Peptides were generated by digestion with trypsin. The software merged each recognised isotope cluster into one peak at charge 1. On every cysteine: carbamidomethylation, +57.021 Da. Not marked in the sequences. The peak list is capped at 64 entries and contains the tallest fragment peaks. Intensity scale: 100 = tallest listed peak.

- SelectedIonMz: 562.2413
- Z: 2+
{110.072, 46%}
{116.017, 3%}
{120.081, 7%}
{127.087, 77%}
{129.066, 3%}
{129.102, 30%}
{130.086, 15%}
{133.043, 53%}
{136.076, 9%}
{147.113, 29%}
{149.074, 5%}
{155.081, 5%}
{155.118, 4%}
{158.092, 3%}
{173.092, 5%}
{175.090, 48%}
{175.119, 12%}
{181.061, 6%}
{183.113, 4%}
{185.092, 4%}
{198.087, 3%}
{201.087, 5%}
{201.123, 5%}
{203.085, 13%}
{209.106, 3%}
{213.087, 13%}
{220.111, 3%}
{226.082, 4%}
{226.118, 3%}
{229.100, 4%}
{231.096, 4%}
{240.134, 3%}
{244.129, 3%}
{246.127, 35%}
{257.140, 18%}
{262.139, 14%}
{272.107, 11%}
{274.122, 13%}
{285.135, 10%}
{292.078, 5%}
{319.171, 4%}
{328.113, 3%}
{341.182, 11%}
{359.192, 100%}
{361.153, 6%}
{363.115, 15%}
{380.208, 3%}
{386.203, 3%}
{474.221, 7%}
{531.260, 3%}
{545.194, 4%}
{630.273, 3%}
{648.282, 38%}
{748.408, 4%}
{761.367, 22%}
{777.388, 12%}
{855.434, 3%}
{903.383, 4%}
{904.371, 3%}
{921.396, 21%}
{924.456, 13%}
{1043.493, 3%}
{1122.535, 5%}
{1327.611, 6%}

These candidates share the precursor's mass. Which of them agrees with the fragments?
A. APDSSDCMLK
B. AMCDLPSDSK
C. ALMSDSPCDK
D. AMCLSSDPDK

(D)
Match counts for b and y ions: 1 for A, 5 for B, 2 for C and 9 for D.

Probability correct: 0.99
Identified fragments: y_1-H2O 129.102, y_1-NH3 130.086, Imm-C(cam) 133.043, y_1 147.113, a_2 175.090, internal LS-H2O 183.113, internal DP-CO 185.092, internal LS 201.123, b_2 203.085, internal DP 213.087, y_2-H2O 244.129, internal CL-CO 246.127, y_2 262.139, internal CL 274.122, internal MC 292.078, internal DPD 328.113, y_3-H2O 341.182, y_3 359.192, internal CLS 361.153, b_3 363.115, y_4 474.221, y_6-H2O 630.273, y_6 648.282, y_7 761.367, y_8-H2O 903.383, y_8-NH3 904.371, y_8 921.396